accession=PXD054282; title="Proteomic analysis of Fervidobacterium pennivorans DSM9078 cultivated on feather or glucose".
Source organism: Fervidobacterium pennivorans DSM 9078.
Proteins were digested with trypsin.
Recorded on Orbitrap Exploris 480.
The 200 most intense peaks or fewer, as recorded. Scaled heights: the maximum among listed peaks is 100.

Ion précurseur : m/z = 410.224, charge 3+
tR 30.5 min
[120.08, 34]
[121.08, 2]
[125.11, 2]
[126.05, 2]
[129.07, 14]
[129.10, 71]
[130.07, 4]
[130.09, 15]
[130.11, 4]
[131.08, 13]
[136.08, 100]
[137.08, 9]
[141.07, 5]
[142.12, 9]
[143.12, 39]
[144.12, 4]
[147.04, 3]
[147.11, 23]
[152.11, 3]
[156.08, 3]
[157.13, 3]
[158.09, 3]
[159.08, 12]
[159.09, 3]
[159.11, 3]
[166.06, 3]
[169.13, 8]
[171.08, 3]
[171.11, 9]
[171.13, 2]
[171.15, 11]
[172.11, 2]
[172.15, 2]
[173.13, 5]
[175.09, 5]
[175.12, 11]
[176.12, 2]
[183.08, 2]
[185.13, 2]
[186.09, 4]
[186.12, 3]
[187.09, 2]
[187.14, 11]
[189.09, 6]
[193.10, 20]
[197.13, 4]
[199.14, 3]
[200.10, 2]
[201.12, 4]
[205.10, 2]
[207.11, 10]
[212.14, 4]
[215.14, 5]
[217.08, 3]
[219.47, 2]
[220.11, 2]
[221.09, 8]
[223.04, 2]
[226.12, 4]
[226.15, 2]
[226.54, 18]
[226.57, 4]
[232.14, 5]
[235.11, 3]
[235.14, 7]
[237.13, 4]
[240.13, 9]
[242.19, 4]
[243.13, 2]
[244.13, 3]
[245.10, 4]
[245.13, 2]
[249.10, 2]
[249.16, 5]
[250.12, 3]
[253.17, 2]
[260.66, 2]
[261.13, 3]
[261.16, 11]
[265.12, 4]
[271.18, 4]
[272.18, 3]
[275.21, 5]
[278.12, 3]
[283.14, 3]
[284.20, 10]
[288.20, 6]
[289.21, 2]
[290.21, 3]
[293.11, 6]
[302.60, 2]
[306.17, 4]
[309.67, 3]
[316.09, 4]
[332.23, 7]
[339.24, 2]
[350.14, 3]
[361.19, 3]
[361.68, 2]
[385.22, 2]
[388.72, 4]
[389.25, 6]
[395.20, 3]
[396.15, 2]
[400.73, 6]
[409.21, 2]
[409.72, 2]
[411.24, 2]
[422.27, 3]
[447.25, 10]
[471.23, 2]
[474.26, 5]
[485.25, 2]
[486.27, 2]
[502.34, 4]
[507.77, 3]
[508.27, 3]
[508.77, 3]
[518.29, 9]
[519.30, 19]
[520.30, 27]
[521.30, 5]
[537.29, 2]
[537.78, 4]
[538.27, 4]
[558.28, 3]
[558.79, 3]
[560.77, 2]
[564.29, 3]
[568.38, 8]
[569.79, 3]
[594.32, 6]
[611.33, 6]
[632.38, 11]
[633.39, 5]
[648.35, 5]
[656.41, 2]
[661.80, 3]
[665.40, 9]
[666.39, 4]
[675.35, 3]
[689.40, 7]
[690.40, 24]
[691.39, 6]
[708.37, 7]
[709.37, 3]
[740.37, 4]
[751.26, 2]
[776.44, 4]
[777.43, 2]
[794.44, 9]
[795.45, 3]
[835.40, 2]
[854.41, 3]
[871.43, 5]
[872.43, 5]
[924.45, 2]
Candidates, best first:
- LTGYEYIKNK (0.99)
Bonds covered: 7 of 9
Protein match: Mismatch repair ATPase (MutS family) (Ferpe_0544, H9UAY9)
Position in protein: 16-25
Residues the ladder does not order: L1-T2, G3-Y4
Peaks accounted for:
129.10  y1-H2O
130.09  y1-NH3
130.11  y1-H2O 13C
131.08  y2++
136.08  Imm-Y
137.08  Imm-Y 13C
147.11  y1
187.14  a2
197.13  b2-H2O
215.14  b2
244.13  y2-NH3
261.16  y2
350.14  GYE internal
388.72  y6-H2O++
389.25  y3
502.34  y4
507.77  y8++
508.27  y8++ 13C
519.30  YIKN internal
665.40  y5
776.44  y6-H2O
794.44  y6